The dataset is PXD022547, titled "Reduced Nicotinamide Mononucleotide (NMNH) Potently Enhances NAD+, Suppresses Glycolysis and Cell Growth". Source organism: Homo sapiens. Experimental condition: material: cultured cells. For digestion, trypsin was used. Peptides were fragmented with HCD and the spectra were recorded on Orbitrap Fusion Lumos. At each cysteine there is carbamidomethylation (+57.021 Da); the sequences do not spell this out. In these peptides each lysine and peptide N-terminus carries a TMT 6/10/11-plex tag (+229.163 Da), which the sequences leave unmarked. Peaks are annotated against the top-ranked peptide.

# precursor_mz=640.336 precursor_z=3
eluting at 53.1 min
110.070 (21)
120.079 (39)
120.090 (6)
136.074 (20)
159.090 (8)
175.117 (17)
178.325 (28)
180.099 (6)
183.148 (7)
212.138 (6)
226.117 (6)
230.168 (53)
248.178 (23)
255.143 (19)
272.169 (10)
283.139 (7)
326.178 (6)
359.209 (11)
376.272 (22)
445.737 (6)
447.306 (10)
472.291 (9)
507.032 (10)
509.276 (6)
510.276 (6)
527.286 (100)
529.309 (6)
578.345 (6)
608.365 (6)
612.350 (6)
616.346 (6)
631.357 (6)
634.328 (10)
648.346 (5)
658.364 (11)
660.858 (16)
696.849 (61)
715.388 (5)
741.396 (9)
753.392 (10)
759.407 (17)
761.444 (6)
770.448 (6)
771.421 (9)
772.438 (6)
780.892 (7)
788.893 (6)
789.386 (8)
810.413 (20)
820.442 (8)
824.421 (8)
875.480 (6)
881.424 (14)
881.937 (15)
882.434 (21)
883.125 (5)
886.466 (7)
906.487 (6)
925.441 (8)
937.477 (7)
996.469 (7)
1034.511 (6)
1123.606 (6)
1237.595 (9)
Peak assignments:
175.117 y1
272.169 y2
527.286 y5
780.892 y14++
359.209 b1
472.291 b2
658.364 b3
759.407 b4
906.487 b5
696.849 b10++
788.893 b12++
824.421 b13++
255.143 y2-NH3
326.178 y3-NH3
509.276 y5-H2O
925.441 y9-NH3
996.469 y10-NH3
741.396 b4-H2O
634.328 parent-H2O+++
120.079 imm F
159.090 imm W
230.168 tag ion
Candidate: ELWTFAGSRDPSAPR - 0.99
Modifications: only the fixed ones | Monoisotopic mass: 1917.9900 Da | Backbone bonds with an ion: 9 of 14 | Neutral mass: 1917.986 Da | Order taken from the database: A6-D10, P11-S12